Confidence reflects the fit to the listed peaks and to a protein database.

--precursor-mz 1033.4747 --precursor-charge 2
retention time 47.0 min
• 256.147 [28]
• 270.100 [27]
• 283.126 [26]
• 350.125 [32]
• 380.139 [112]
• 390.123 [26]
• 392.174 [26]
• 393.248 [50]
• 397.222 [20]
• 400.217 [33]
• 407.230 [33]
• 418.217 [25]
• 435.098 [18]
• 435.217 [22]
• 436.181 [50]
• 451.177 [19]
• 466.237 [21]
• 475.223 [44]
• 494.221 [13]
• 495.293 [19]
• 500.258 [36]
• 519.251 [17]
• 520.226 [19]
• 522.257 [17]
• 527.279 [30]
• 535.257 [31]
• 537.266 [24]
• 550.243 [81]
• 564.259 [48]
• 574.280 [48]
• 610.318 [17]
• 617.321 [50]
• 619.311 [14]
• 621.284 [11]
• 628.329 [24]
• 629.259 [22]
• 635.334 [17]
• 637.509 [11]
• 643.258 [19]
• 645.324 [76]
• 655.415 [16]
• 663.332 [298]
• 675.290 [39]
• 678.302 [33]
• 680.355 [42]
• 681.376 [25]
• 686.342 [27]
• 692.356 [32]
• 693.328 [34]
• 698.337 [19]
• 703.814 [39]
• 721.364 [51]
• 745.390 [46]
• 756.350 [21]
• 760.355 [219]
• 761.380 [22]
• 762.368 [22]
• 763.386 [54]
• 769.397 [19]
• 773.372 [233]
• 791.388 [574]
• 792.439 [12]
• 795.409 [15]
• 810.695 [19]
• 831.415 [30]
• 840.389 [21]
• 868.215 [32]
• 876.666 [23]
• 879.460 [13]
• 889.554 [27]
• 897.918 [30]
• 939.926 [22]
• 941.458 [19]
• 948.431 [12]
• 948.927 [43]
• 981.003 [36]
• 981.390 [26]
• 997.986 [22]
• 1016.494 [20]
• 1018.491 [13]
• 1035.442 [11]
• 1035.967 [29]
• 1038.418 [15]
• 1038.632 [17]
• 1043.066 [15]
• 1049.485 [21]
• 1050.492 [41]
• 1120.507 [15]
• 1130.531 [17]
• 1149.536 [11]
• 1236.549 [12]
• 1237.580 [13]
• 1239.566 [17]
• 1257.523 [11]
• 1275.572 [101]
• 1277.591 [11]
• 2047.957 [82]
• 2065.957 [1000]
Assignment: VATYDLQPEMSAPQVC(cam)EK
Probability correct: 99%
Modified residues: carbamidomethylation on C16
Chemical formula: C88H140N22O31S2
Precursor mass error: -7.2 ppm
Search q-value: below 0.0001
Ion assignments:
mz,ion
407.230,a4
435.217,b4
436.181,y3
522.257,a5
535.257,y4
550.243,b5
645.324,b6-H2O
663.332,b6
760.355,y6
773.372,b7-H2O
791.388,b7
831.415,y7
897.918,y15^2+
939.926,y16-NH3^2+
948.431,y16^2+
1049.485,y9
1130.531,b10-H2O
1275.572,y11
2065.957,p

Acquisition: Proteins were digested with trypsin.